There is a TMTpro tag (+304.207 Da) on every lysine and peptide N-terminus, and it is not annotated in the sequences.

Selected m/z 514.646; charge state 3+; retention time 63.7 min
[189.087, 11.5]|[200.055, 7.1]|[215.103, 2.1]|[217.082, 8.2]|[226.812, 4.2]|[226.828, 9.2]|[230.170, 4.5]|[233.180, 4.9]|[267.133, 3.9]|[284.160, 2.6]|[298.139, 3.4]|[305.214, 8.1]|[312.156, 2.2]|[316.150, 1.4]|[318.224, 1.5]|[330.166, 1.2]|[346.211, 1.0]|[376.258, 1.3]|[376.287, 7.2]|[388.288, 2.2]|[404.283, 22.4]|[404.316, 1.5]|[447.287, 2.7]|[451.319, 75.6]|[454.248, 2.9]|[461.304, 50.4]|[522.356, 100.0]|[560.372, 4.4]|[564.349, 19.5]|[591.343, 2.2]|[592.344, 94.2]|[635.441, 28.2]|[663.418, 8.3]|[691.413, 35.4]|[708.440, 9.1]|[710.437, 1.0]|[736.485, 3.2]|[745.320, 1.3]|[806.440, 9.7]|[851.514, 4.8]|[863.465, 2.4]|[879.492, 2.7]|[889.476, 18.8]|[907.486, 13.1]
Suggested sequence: VGMVN(deam)TLAK
Confidence: near certain
Formula: C56[13C]14H122N12[15N]4O19S | Bond coverage: 8 of 8 | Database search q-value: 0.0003 | Source protein: Major outer membrane protein (Bd0427, Q6MQN4) | Neutral mass: 1540.916 Da | Order not fixed by the main ion series: none
Ion assignments:
[189.087, 11.5] (internal-N(deam)T-CO)|[200.055, 7.1] (?)|[215.103, 2.1] (internal-VN(deam))|[217.082, 8.2] (internal-N(deam)T)|[226.812, 4.2] (?)|[226.828, 9.2] (?)|[230.170, 4.5] (?)|[233.180, 4.9] (?)|[267.133, 3.9] (?)|[284.160, 2.6] (?)|[298.139, 3.4] (internal-VN(deam)T-H2O)|[305.214, 8.1] (cleaved tag)|[312.156, 2.2] (internal-N(deam)TL-H2O)|[316.150, 1.4] (internal-VN(deam)T)|[318.224, 1.5] (y3++)|[330.166, 1.2] (internal-N(deam)TL)|[346.211, 1.0] (?)|[376.258, 1.3] (?)|[376.287, 7.2] (a1+)|[388.288, 2.2] (?)|[404.283, 22.4] (b1+)|[404.316, 1.5] (?)|[447.287, 2.7] (?)|[451.319, 75.6] (y1+)|[454.248, 2.9] (?)|[461.304, 50.4] (b2+)|[522.356, 100.0] (y2+)|[560.372, 4.4] (?)|[564.349, 19.5] (a3+)|[591.343, 2.2] (?)|[592.344, 94.2] (b3+)|[635.441, 28.2] (y3+)|[663.418, 8.3] (a4+)|[691.413, 35.4] (b4+)|[708.440, 9.1] (?)|[710.437, 1.0] (?)|[736.485, 3.2] (y4+)|[745.320, 1.3] (?)|[806.440, 9.7] (b5+)|[851.514, 4.8] (y5+)|[863.465, 2.4] (?)|[879.492, 2.7] (a6+)|[889.476, 18.8] (b6-H2O+)|[907.486, 13.1] (b6+)

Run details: Protein cleavage by trypsin. Note that the instrument was Orbitrap Fusion Lumos.